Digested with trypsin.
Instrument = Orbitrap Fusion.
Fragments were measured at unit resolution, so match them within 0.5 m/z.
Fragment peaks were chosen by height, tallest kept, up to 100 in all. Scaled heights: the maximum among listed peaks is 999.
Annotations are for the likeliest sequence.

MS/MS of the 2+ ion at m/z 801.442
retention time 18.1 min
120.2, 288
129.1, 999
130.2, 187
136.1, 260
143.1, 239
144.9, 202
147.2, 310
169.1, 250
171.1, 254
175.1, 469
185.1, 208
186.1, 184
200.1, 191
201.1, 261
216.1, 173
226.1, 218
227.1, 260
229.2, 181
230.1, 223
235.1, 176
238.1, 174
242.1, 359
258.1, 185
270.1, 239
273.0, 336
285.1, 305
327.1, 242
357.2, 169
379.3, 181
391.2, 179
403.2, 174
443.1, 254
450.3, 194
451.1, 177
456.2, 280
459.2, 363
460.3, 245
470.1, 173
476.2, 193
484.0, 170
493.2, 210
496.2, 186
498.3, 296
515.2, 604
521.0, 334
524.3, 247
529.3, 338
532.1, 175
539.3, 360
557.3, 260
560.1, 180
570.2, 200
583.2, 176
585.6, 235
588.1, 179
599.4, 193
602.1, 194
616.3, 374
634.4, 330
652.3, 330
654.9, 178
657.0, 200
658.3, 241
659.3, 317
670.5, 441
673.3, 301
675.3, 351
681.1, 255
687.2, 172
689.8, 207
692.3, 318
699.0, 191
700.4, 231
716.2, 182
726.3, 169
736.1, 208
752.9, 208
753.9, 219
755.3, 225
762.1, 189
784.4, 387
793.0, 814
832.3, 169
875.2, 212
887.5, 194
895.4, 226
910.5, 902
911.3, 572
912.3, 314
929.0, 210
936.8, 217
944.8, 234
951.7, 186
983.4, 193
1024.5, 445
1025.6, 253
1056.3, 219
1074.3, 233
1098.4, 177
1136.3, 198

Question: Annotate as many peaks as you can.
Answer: {"175.1": "y1 +R", "529.3": "y5", "910.5": "y9", "1024.5": "y10 +N", "216.1": "b2 +KS", "379.3": "b3 +Y", "450.3": "b4 +A", "692.3": "b6 +QN", "270.1": "y2-H2O", "560.1": "b5-H2O", "675.3": "b6-NH3", "136.1": "imm(Y)", "911.3": "y9 isotope", "1025.6": "y10 isotope"}

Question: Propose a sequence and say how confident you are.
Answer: KSYAQNPNGIGALIR
Chance of being right: 99%

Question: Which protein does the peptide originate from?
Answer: Integrator complex subunit 5 (omd, Q9VFS6, Drosophila melanogaster), residues 427 to 441.